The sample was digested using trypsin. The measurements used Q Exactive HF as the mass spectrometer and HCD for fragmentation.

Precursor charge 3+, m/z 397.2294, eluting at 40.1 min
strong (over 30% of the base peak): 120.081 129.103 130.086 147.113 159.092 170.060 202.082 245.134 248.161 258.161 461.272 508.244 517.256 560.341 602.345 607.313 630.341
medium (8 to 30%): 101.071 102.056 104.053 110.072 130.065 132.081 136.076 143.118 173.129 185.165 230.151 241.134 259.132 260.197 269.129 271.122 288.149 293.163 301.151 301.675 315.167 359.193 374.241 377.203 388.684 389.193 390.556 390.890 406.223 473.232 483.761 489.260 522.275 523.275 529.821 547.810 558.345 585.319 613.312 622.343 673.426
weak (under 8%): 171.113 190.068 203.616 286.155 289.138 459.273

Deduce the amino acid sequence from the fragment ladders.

Precursor (3+) at m/z 397.2294: neutral mass 1188.666 Da.

The y-ion series, read from the C-terminus, with a start of 19.018 (water plus a proton):
y1 147.113: +128.095 = K
y2 260.197: +113.084 = L/I
y3 374.241: +114.044 = N
y4 461.272: +87.031 = S
y5 560.341: +99.069 = V
y6 673.426: +113.085 = L/I
Going from the last y ion to the whole peptide (MH+): 516.25 = an unresolved gap

b series, N-terminal residue first, counted from a proton (1.007):
b2 288.149: +287.142 = maybe M + R, or T + W; order not shown
b3 389.193: +101.044 = T
b4 517.256: +128.063 = Q
b5 630.341: +113.085 = L/I

So far the sequence reads <287.142>TQLVSNLK, with masses in place of the unread parts. Any L could be I.

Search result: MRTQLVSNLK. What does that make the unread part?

Gap 287.142 -> MR (287.142)
Its calculated mass is 1188.665 Da, and the precursor gives 1188.666.

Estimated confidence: firm
Peak labels: 101.071 = imm. Q; 104.053 = imm. M; 129.103 = y1-H2O; 130.086 = y1-NH3; 147.113 = y1; 259.132 = b4(2+); 260.197 = y2; 271.122 = b2-NH3; 288.149 = b2; 301.151 = int. VSN; 315.167 = int. SNL; 374.241 = y3; 389.193 = b3; 461.272 = y4; 489.260 = a4; 517.256 = b4; 529.821 = y9(2+); 560.341 = y5; 602.345 = a5; 613.312 = b5-NH3; 630.341 = b5; 673.426 = y6